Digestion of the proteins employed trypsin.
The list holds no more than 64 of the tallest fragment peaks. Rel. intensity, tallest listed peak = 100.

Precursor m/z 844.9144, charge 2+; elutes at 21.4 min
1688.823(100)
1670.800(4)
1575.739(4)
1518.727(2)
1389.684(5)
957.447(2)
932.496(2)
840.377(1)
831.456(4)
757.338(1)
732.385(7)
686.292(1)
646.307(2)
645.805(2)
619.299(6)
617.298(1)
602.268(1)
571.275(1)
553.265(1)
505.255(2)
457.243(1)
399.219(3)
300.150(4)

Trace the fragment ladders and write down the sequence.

The precursor appears at m/z 844.9144 with charge 2+; its neutral mass is 1687.814 Da.

y series, read from the C-terminus, beginning at water plus a proton (19.018):
y? 505.255: +486.237 = residues not identified by this step
y? 619.299: +114.044 = N
y? 732.385: +113.086 = L/I
y? 831.456: +99.071 = V
y? 932.496: +101.040 = T
y? 1389.684: +457.188 = residues not identified by this step
y? 1518.727: +129.043 = E
y? 1575.739: +57.012 = G
What remains between the final y ion and the whole peptide (MH+)? 113.08 = L/I

We read the b series from the N-terminus, starting from a proton (1.007):
b? 300.150: +299.143 = residues not identified by this step
b? 399.219: +99.069 = V
b? 571.275: +172.056 = a gap (could be D + G, in either order)
b? 686.292: +115.017 = D
b? 757.338: +71.046 = A
b? 957.447: +200.109 = a gap (could be L/I + S, or T + V, in either order)

These singly charged ions give only part of the sequence: LGEV[172.056 Da]DATVLN[486.237 Da]. Read L as L or I.

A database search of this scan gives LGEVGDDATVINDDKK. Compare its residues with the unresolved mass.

Gap 172.056 -> GD (172.048)
Gap 486.237 -> DDKK (486.244)
Calculated mass 1687.826 Da; observed 1687.814 Da.

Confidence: 99%
Explained peaks:
prec	1688.82
y6	732.39
y5	619.30
y13	1389.68
y7	831.46
b3	300.15
y15	1575.74
b4	399.22
y12^2+ isotope	646.31
y14	1518.73
b10	957.45
y12^2+	645.81
y4	505.26
y8	932.50
b8	757.34
y11^2+	617.30
b7	686.29
b6	571.28
b9-H2O	840.38
y5-NH3	602.27
b6-H2O	553.27